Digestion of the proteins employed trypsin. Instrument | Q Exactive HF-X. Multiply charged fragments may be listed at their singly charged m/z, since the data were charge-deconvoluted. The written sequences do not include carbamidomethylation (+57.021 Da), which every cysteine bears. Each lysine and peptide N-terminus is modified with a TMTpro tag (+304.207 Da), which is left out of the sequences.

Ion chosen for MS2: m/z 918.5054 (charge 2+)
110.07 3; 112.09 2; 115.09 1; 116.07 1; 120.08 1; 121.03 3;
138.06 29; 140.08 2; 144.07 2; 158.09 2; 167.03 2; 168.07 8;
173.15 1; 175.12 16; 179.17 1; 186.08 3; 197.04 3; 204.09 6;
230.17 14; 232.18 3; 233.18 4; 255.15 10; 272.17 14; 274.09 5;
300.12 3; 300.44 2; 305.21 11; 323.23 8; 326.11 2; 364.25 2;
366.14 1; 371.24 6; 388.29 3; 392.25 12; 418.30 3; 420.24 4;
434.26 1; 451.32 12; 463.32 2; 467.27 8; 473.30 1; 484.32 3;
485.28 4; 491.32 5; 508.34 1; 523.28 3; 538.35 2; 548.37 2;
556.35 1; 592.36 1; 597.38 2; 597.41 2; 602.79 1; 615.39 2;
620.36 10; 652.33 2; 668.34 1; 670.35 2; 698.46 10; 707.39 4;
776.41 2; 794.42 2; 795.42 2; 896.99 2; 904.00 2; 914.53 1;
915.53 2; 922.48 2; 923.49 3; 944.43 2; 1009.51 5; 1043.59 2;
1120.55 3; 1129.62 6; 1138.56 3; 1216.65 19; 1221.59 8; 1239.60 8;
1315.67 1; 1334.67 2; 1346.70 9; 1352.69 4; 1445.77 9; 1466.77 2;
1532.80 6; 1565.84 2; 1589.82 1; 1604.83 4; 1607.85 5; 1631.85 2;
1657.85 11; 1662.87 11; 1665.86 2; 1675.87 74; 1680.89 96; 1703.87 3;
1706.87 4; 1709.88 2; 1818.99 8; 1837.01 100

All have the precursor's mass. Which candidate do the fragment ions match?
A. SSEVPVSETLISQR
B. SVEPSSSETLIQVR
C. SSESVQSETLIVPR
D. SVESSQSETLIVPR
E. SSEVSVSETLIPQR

Chosen: D (SVESSQSETLIVPR).

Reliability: confident, 99%
Peak identities: 175.12 y1, 272.17 y2, 371.24 y3, 484.32 y4, 597.41 y5, 698.46 y6, 914.53 y8, 1129.62 y10, 1216.65 y11, 392.25 b1, 491.32 b2, 620.36 b3, 707.39 b4, 794.42 b5, 922.48 b6, 1009.51 b7, 1138.56 b8, 1239.60 b9, 1352.69 b10, 158.09 y1-NH3, 255.15 y2-NH3, 473.30 b2-H2O, 776.41 b5-H2O, 1120.55 b8-H2O, 1221.59 b9-H2O, 1334.67 b10-H2O, 364.25 a1, 463.32 a2, 592.36 a3, 112.09 Imm-R-NH3, 305.21 intact tag